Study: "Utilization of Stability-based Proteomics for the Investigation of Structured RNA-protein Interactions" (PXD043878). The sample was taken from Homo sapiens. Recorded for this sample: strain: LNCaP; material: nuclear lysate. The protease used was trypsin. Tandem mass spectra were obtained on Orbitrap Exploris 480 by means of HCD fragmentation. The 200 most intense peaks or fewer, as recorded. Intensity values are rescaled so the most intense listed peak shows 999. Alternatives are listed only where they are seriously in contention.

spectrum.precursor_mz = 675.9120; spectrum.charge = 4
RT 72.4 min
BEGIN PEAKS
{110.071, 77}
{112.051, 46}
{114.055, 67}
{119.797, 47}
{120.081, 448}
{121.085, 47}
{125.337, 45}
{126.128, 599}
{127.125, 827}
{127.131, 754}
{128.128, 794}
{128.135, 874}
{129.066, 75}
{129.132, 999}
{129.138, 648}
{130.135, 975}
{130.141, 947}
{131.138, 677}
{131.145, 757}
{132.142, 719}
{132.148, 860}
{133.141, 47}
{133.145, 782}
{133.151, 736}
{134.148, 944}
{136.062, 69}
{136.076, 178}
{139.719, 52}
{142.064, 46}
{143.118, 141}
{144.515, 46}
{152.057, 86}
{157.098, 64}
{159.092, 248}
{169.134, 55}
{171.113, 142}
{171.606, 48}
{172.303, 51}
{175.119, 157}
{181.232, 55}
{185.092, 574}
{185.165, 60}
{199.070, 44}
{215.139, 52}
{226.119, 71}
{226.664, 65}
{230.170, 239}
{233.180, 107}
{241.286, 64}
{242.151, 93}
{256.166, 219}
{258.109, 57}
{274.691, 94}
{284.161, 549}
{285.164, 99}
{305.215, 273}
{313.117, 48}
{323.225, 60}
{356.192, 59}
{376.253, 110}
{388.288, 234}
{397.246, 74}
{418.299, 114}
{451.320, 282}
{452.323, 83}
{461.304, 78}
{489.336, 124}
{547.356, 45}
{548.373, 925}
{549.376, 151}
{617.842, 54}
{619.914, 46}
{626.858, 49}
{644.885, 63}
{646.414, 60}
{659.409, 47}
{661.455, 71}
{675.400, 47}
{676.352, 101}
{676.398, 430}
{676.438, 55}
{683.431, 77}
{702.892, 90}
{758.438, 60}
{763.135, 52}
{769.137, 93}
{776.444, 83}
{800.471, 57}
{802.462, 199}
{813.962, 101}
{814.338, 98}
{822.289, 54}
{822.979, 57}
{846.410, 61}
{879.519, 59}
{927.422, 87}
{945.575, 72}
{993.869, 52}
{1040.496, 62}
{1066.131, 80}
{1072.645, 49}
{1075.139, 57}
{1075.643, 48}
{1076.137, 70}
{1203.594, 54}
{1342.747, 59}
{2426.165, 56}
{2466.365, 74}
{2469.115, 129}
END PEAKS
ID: [+42.0106]-AAVLQQVLERTELNK[+304.2071]LPK[+304.2071]
Probability: 90%
Chemical formula: C109[13C]14H212N28[15N]4O34
Calculated mass: 2699.6195 Da
Mass error: -0.2 ppm
Bond coverage: 8 of 17
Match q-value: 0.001
Protein: Nucleoprotein TPR (TPR, P12270)
Location: 2-19
Marked peaks:
b1 114.055
tag reporter 126.128
tag reporter 127.125
tag reporter 127.131
tag reporter 128.128
tag reporter 128.135
tag reporter 129.132
tag reporter 129.138
tag reporter 130.135
tag reporter 130.141
tag reporter 131.138
tag reporter 131.145
tag reporter 132.142
tag reporter 132.148
tag reporter 133.141
tag reporter 133.145
tag reporter 133.151
tag reporter 134.148
a2 157.098
b2 185.092
a3 256.166
y2++ 274.691
b3 284.161
b3 iso1 285.164
whole tag 305.215
internal QQV 356.192
b4 397.246
y1 451.320
y1 iso1 452.323
y2 548.373
y2 iso1 549.376
b11-NH3++ 617.842
y3 661.455
y12+++ 683.431